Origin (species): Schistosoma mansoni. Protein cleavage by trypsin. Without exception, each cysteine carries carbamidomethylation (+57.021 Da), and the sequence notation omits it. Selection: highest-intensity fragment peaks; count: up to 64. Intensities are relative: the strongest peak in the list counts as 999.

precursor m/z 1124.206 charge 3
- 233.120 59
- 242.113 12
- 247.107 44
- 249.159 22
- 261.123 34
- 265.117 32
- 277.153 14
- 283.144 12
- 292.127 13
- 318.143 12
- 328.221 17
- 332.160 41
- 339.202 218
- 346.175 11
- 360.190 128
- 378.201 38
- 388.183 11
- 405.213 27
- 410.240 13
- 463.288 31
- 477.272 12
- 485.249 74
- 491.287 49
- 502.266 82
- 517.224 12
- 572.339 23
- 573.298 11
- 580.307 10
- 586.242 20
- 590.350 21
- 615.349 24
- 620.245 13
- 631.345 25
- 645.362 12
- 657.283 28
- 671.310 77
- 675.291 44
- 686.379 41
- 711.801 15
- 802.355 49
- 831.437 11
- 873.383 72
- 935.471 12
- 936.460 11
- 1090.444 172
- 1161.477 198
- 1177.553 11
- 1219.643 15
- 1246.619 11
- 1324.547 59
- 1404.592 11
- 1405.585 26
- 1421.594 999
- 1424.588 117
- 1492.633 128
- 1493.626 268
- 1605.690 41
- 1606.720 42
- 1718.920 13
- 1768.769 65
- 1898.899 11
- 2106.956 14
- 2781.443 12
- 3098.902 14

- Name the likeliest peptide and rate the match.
  1. YTIIVSATASDAAPLQYLAPYAGCAMGEYFR - high, 99%

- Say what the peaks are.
  - b2-H2O, 247.107
- int YL-CO, 249.159
- int PY, 261.123
- b2, 265.117
- int YL, 277.153
- int QY, 292.127
- int TII, 328.221
- int APY, 332.160
- int PLQ, 339.202
- b3-H2O, 360.190
- b3, 378.201
- int LQY, 405.213
- int APLQ, 410.240
- a4, 463.288
- y3, 485.249
- b4, 491.287
- int PLQY, 502.266
- y8++, 517.224
- b5-H2O, 572.339
- b5, 590.350
- int PLQYL, 615.349
- int PYAGCA, 620.245
- y5, 671.310
- y6, 802.355
- y7, 873.383
- y9, 1090.444
- y10, 1161.477
- b13-H2O, 1246.619
- y11, 1324.547
- y12-NH3, 1404.592
- y12, 1421.594
- y13, 1492.633
- y14, 1605.690
- y15, 1768.769
- y18, 2106.956

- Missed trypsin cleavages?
  Missed sites: 0.

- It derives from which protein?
  ATP synthase subunit alpha (G4VLJ0), residues 263 to 293.

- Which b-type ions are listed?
  b2, b3, b4 and b5.

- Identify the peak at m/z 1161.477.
  The signal at m/z 1161.477 corresponds to y10, namely the last 10 residues (AGCAMGEYFR), charge 1+.